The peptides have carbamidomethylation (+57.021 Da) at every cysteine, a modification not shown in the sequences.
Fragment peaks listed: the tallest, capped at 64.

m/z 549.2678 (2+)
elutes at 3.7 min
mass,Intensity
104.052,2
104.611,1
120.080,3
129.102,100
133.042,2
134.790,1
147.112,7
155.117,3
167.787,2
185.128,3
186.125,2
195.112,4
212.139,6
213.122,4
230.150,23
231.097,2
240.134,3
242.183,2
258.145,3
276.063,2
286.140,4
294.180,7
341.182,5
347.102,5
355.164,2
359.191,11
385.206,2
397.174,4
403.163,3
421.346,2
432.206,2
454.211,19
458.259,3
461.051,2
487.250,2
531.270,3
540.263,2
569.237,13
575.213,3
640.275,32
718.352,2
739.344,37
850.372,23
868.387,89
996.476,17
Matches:
#1 TKEVADCFK | almost certain, 99%
Modifications: only the fixed ones
Molecular formula: C47H76N12O16S
Theoretical neutral mass: 1096.5223 Da
Error: -1.1 ppm
Bonds covered: 8 of 8
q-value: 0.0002
Precursor neutral mass: 1096.521 Da
Order taken from the database: none
Peak identities:
120.080: immonium F
129.102: y1-H2O+
133.042: immonium C(cam)
147.112: y1+
212.139: b2-H2O+
213.122: b2-NH3+
230.150: b2+
240.134: KE-H2O internal
258.145: KE internal
276.063: DC internal
286.140: VAD internal
294.180: y2+
341.182: b3-H2O+
347.102: ADC internal
359.191: b3+
454.211: y3+
458.259: b4+
540.263: p-H2O++
569.237: y4+
640.275: y5+
739.344: y6+
850.372: y7-H2O+
868.387: y7+
996.476: y8+

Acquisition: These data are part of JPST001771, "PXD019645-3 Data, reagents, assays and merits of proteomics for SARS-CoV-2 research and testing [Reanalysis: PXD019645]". Conditions of this sample: material: cells. Protein digestion was performed with trypsin. The peptides were measured on Orbitrap Fusion Lumos.